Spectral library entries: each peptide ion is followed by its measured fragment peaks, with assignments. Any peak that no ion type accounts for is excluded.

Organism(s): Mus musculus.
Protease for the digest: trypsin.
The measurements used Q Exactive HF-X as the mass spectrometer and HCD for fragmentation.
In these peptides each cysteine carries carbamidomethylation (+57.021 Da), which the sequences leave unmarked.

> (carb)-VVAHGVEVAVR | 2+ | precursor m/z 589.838
BEGIN PEAKS
937.525 (0.366) y9+
866.484 (0.539) y8+
729.427 (1.000) y7+
672.410 (0.136) y6+
581.325 (0.214) prec-NH3++
580.829 (0.093) prec-H2O++
518.799 (0.272) y10++
469.265 (0.400) y9++
450.248 (0.137) b4+
444.292 (0.073) y4+
433.746 (0.822) y8++
422.253 (0.082) a4+
345.226 (0.064) y3+
313.189 (0.159) b3+
308.171 (0.063) VAH internal
242.150 (0.627) b2+
175.119 (0.463) y1+
158.093 (0.068) y1-NH3+
143.082 (0.342) b1+
115.087 (0.151) a1+
110.072 (0.993) immonium H
102.056 (0.076) immonium E
END PEAKS
Certainty: 90%

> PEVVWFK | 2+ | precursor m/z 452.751
BEGIN PEAKS
807.448 (0.894) y6+
789.432 (0.095) y6-H2O+
758.395 (0.052) b6+
678.405 (0.660) y5+
611.319 (0.106) b5+
583.329 (0.126) a5+
579.330 (0.369) y4+
514.270 (0.083) EVVW internal
480.261 (0.579) y3+
425.241 (0.264) b4+
397.247 (0.076) a4+
385.225 (0.159) VVW internal
334.154 (0.061) WF internal
328.187 (0.208) EVV internal
326.172 (0.454) b3+
306.163 (0.150) WF-CO internal
294.182 (0.581) y2+
286.156 (0.176) VW internal
276.170 (0.074) y2-H2O+
258.159 (0.057) VW-CO internal
229.119 (0.098) EV internal
227.103 (1.000) b2+
199.143 (0.059) VV internal
199.108 (0.944) a2+
159.092 (0.666) immonium W
147.113 (0.831) y1+
130.087 (0.427) y1-NH3+
129.103 (0.774) y1-H2O+
120.081 (0.687) immonium F
102.055 (0.177) immonium E
END PEAKS
Certainty: 99%

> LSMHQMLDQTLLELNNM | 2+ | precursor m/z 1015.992
BEGIN PEAKS
1540.745 (0.615) b13+
1411.701 (0.722) b12+
1298.644 (0.654) b11+
1185.546 (0.480) b10+
1167.524 (0.437) b10-H2O+
1084.487 (0.617) b9+
956.427 (0.656) b8+
841.395 (0.453) b7+
770.873 (0.631) b13++
728.333 (0.358) b6+
640.807 (0.396) b11-H2O++
597.279 (0.405) b5+
584.773 (0.469) b10-H2O++ iso1
584.273 (0.431) b10-H2O++
378.143 (0.517) y3+
361.120 (0.447) y3-NH3+
264.101 (0.612) y2+
201.124 (0.307) b2+
110.072 (1.000) immonium H
102.055 (0.415) immonium E
101.072 (0.257) immonium Q
END PEAKS
Certainty: 99%

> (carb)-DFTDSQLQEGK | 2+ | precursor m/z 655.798
BEGIN PEAKS
1005.487 (0.181) y9+
988.459 (0.039) y9-NH3+
987.471 (0.038) y9-H2O+
904.438 (0.251) y8+
887.406 (0.039) y8-NH3+
789.412 (0.205) y7+
685.348 (0.029) y6-NH3+
574.320 (0.121) y5+
567.771 (0.035) y10-H2O++
504.171 (0.028) b4-H2O+
461.237 (0.105) y4+
444.210 (0.083) y4-NH3+
443.222 (0.041) y4-H2O+
407.157 (0.054) b3+
389.142 (0.058) b3-H2O+
364.149 (0.037) FTD internal
346.141 (0.053) FTD-H2O internal
333.178 (0.133) y3+
315.166 (0.097) y3-H2O+
306.109 (0.152) b2+
258.108 (0.029) QE internal
249.123 (0.049) FT internal
221.129 (0.087) FT-CO internal
217.081 (0.037) TD internal
216.098 (0.053) SQ internal
204.135 (0.162) y2+
159.041 (0.048) b1+
147.113 (0.111) y1+
131.045 (0.028) a1+
130.087 (0.064) y1-NH3+
129.103 (0.278) y1-H2O+
120.081 (1.000) immonium F
102.055 (0.032) immonium E
101.071 (0.029) immonium Q
END PEAKS
Certainty: 85%